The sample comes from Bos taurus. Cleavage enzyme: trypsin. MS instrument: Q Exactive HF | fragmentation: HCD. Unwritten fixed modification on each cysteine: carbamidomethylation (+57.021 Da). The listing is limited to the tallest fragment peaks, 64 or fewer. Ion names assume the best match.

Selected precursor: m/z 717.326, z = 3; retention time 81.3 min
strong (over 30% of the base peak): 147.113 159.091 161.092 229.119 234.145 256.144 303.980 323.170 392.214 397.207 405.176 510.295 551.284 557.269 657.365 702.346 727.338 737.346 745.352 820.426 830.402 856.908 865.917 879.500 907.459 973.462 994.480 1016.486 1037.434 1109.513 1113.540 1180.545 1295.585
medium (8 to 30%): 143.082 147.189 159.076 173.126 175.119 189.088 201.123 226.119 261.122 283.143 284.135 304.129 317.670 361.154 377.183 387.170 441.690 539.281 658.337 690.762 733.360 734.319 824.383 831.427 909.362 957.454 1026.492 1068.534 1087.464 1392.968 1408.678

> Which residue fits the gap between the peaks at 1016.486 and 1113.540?
gap=97.054; residue=proline (P); residue mass=97.053

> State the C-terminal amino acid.
Lysine (K)

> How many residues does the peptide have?
Length: 18 residues.

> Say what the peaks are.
[(147.113, "y_1"), (234.145, "y_2"), (161.092, "y_3++"), (392.214, "y_4"), (539.281, "y_5"), (702.346, "y_6"), (830.402, "y_7"), (1016.486, "y_8"), (1113.540, "y_9"), (557.269, "y_9++"), (189.088, "b_2"), (909.362, "b_8"), (1037.434, "b_9"), (159.091, "W immonium")]

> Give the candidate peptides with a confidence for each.
STDFGHTYQPWQYFASSK
Confidence in the match: secure

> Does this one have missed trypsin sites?
Zero.

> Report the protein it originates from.
Laminin subunit alpha-5 (LAMA5, A0A3Q1MA79), residues 169 to 186.

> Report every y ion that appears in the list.
y1, y2, y3, y4, y5, y6, y7, y8 and y9.